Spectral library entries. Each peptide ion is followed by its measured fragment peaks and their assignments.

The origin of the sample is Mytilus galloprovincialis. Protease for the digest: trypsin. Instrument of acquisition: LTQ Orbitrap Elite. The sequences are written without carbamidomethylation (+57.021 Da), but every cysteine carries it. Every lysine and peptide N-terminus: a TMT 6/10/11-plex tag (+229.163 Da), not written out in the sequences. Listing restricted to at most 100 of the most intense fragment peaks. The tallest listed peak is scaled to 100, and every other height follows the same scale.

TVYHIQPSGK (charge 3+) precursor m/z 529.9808
100.956	6.8
110.071	97.1 = H immonium
110.146	8.5
111.394	7.6
120.081	7.9
121.503	8.8
132.952	7.4
136.075	23.0 = Y immonium
159.002	7.5
160.324	7.5
170.724	6.8
190.102	7.4
198.504	8.2
201.783	7.5
203.497	8.8
216.410	7.9
224.776	7.7
230.170	26.0 = tag ion
236.892	8.1
237.630	10.5
246.587	7.2
248.181	7.6
253.255	30.1
255.261	100.0
259.262	8.6
271.103	8.4
286.120	8.6
312.321	8.1
331.218	8.4 = b1+
343.630	8.3
351.955	8.1
352.175	9.4
353.508	9.6
357.176	8.4
365.997	9.1
376.632	10.0
381.198	9.1
414.277	8.1
430.285	38.8 = b2+
433.296	13.7 = y2+
451.943	10.2
457.255	8.9
474.257	10.0
486.136	10.9
503.391	10.1
510.126	10.3
520.330	22.5 = y3+
572.852	10.5
582.842	9.3
591.854	10.5
593.351	92.7 = b3+
609.987	10.1
617.381	34.8 = y4+
661.058	10.9
691.713	12.1
730.411	18.8 = b4+
757.865	11.8
786.605	11.3
911.423	12.5
1003.048	14.5
1141.615	12.5 = y8-NH3+
1189.217	13.3
1332.001	22.4
1408.409	15.1
1519.702	15.0
1553.333	15.3
1581.259	16.9
1603.553	18.7
Estimated probability: 0.99

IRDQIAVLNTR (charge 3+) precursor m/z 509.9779
101.071	7.6 = Q immonium
110.071	11.7
112.087	5.6 = R-NH3 immonium
115.087	5.5
116.071	4.1
120.081	15.5
136.076	11.2
143.118	4.7
153.102	4.1
158.092	12.2 = y1-NH3+
167.093	4.5
171.077	2.5
171.114	2.8
175.119	31.1 = y1+
175.157	2.9
177.885	2.6
185.166	3.9
186.153	2.5
187.144	9.9
188.160	3.0
192.044	3.0
208.227	2.7
210.204	2.5
230.170	48.1 = tag ion
251.248	75.9
253.164	2.8
253.254	57.4
255.249	27.3
255.261	100.0
257.255	24.7
259.141	5.2 = y2-NH3+
259.263	17.7
264.359	3.4
264.374	3.4
274.188	13.3
276.167	6.6 = y2+
284.197	2.5 = internal IAV
295.118	2.8
307.695	4.3 = b3++
310.661	2.7
315.260	7.7 = a1+
338.515	2.7
343.254	11.5 = b1+
348.918	2.8
355.172	3.4
356.157	4.5
373.183	12.1 = y3-NH3+
376.276	9.3
390.210	5.6 = y3+
393.190	2.8
395.247	2.8
419.832	3.4
435.265	2.9
468.755	3.4
469.242	4.6
489.363	3.2
490.320	3.2
499.288	4.6
503.293	18.3 = y4+
520.304	3.2
523.989	3.2
528.001	3.0
528.649	2.9
538.960	3.6
552.075	3.1
557.658	11.1
558.653	3.3
596.579	3.6
597.355	34.9 = b3-NH3+
602.364	24.5 = y5+
614.378	12.7 = b3+
615.338	3.3
642.408	4.2
642.563	3.1
644.688	3.3
656.734	3.6
673.399	40.3 = y6+
675.424	6.4
690.434	6.2
725.416	21.3 = b4-NH3+
778.143	3.5
786.486	12.1 = y7+
796.469	4.2
806.927	4.1
810.502	4.2
860.548	24.6
863.553	19.0
886.303	4.2
897.520	5.3 = y8-NH3+
900.751	4.5
914.541	11.6 = y8+
926.567	6.3 = b6+
930.264	3.9
980.161	3.8
997.634	6.0
1029.569	4.7 = y9+
1300.275	4.7
1398.791	4.4
1430.223	4.6
1671.903	19.9
Estimated probability: 0.99